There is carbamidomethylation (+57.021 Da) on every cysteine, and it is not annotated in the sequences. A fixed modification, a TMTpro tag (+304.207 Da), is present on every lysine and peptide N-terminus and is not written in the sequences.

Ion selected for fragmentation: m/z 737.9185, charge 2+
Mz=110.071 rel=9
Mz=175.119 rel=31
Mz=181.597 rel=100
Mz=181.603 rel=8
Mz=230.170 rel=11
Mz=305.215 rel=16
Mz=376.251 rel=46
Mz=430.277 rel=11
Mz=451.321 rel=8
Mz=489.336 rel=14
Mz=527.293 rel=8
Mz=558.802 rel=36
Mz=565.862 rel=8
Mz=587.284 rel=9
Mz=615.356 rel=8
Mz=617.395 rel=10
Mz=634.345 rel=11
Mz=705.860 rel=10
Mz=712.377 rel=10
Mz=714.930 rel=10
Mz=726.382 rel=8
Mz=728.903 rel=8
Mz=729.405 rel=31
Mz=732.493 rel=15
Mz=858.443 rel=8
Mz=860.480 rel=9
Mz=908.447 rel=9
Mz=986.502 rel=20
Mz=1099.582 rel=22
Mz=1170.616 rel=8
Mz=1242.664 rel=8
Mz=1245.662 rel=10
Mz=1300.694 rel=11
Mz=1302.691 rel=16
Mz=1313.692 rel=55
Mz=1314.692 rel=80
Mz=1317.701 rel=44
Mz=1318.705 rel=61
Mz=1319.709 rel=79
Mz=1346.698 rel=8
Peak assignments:
y1 +R: 175.119
y4 +ALA: 430.277
y6 +AN: 615.356
y7 +N: 729.405
y8 +E: 858.443
y9 +Q: 986.502
y10 +I: 1099.582
b1 +A: 376.251
b2 +I: 489.336
b3 +Q: 617.395
b5 +EN: 860.480
y5-NH3: 527.293
y7-NH3: 712.377
whole tag: 305.215
Possible identities:
1. AIQENANALAR: 0.99
Chemical formula: C56[13C]7H108N18[15N]2O20 | Precursor mass error: +0.0 ppm | Share of listed intensity explained: 27% | Bond coverage: 7 of 10 | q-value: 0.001 | Source protein: Fructose-bisphosphate aldolase B (Aldob, Q91Y97) | Protein positions: 163-173 | Organism: Mus musculus | Termini: one end was not made by the enzyme

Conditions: This one is from Mus musculus. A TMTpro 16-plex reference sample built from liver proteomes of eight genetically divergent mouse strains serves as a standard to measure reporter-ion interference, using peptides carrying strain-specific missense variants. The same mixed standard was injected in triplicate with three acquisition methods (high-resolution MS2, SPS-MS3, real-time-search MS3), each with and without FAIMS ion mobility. Mouse liver proteins digested with trypsin, peptides labelled with TMTpro 16-plex, pooled 1:1 across channels, C18 SPE; Orbitrap Eclipse LC-MS with hrMS2, SPS-MS3 or RTS-MS3 acquisition, with or without FAIMS. Sample details: material: liver; mixed channels: liver from 8 mouse strains (129S1/SvImJ, A/J, C57BL/6J, CAST/EiJ, NOD/ShiLtJ, NZO/HlLtJ, PWK/PhJ, WSB/EiJ). enzyme=trypsin. Fragmentation was carried out by HCD, with Orbitrap Eclipse as the instrument.